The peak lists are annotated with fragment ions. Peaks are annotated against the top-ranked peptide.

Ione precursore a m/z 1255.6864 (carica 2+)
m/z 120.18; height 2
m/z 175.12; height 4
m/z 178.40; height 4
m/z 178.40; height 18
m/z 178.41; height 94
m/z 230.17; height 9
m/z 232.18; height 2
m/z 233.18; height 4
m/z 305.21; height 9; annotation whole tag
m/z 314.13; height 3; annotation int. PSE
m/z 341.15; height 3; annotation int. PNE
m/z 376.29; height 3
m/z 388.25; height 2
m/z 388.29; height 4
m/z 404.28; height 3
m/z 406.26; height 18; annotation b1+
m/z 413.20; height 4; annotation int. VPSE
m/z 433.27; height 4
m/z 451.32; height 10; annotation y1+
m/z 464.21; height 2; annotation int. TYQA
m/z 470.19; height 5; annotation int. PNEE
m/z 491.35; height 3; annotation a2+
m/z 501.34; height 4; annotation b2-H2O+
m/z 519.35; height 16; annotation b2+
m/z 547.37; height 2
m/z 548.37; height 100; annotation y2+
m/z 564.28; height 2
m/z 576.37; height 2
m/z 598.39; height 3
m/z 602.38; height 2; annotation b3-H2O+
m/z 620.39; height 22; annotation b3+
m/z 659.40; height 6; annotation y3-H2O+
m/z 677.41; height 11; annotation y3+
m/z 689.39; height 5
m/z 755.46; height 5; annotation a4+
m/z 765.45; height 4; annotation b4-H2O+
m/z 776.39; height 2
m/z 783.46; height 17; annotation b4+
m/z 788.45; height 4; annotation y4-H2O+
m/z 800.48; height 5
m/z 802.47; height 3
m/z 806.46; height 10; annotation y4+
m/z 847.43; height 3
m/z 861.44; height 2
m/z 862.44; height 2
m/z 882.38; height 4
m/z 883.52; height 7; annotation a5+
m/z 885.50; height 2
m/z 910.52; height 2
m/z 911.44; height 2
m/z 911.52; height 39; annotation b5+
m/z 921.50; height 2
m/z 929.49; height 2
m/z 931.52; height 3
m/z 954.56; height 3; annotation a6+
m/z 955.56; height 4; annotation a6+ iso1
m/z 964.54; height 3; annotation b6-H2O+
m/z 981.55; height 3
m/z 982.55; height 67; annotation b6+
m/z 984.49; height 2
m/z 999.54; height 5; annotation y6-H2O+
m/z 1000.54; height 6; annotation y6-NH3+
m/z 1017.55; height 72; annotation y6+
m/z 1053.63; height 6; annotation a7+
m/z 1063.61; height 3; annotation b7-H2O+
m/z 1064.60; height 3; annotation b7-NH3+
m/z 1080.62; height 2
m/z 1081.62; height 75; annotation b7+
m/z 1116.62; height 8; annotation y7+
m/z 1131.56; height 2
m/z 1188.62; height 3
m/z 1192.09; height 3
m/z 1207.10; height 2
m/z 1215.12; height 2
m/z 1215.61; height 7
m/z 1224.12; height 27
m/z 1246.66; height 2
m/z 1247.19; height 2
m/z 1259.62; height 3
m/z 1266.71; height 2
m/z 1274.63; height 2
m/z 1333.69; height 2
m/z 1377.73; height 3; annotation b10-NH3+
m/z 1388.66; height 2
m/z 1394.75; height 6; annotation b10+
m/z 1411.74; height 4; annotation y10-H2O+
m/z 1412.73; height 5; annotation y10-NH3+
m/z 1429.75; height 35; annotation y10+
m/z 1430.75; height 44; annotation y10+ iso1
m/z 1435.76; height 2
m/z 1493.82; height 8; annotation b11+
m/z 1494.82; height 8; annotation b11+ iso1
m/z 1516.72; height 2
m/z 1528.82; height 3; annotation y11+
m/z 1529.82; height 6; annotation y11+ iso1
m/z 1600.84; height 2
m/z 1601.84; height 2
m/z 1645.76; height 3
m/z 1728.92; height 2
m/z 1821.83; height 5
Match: (+304.21)-TITYQAVPSEVPNEEPK(+304.21), firm, 99%
Formula: C100[13C]14H182N22[15N]4O36; Calculated mass: 2509.3561 Da; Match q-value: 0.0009; From protein: Eukaryotic translation initiation factor 2A (EIF2A, Q9BY44); Order not fixed by the main ion series: P8-E10, P12-N13

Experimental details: The biological source of the sample is Homo sapiens. Recorded for this sample: strain: HCT116; material: cell lysate; extract: soluble fraction after 48-58 °C heat gradient; multiplexed treatments: water control, O-acetyl-ADP-ribose, ADP-ribose, nicotinamide, NAD, AMP (1 mM each). Enzyme used for proteolysis: trypsin. Setup: Orbitrap Fusion Lumos, HCD.